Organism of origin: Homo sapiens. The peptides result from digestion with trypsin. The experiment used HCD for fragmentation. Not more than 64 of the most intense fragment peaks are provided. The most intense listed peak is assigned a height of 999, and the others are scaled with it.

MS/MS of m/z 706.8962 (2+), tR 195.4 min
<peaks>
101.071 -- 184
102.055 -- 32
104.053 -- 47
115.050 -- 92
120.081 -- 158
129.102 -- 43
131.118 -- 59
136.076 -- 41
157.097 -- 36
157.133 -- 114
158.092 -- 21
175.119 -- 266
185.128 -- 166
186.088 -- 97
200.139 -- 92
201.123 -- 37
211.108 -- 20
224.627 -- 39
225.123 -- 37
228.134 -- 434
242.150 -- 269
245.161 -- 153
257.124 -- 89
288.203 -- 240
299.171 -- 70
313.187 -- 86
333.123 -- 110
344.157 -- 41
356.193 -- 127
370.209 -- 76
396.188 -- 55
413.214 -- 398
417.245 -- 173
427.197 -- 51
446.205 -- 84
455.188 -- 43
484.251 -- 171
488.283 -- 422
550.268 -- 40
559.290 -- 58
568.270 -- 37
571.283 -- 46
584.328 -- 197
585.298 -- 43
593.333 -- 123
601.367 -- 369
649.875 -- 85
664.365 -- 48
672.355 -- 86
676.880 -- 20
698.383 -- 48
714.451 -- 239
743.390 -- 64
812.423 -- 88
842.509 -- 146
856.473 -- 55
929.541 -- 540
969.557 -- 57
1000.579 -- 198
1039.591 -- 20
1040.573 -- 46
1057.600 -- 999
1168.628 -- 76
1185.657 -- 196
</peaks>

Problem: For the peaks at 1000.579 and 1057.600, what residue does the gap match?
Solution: Delta = 57.021; match: glycine (G) (residue mass 57.021).

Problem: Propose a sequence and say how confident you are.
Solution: (+43.01)-ALQGASQIIAEIR
Match probability: 99%

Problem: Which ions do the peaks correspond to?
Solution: 175.119 y1, 288.203 y2, 417.245 y3, 488.283 y4, 601.367 y5, 714.451 y6, 842.509 y7, 929.541 y8, 1000.579 y9, 1057.600 y10, 1185.657 y11, 593.333 y11(2+), 649.875 y12(2+), 115.050 b1, 228.134 b2, 356.193 b3, 413.214 b4, 484.251 b5, 571.283 b6, 812.423 b8, 158.092 y1-NH3, 1039.591 y10-H2O, 1040.573 y10-NH3, 1168.628 y11-NH3, 584.328 y11-H2O(2+), 396.188 b4-NH3, 200.139 a2, 698.383 parent-NH3(2+), 157.133 int IA-CO, 185.128 int IA, 186.088 int QG, 242.150 int LQ, 257.124 int QGA, 299.171 int LQG, 344.157 int QGAS, 370.209 int LQGA, 101.071 immonium Q, 102.055 immonium E

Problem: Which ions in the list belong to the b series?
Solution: b1, b2, b3, b4, b5, b6 and b8.

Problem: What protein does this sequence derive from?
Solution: Dynamin-1-like protein (DNM1L, O00429), residues 719 to 731.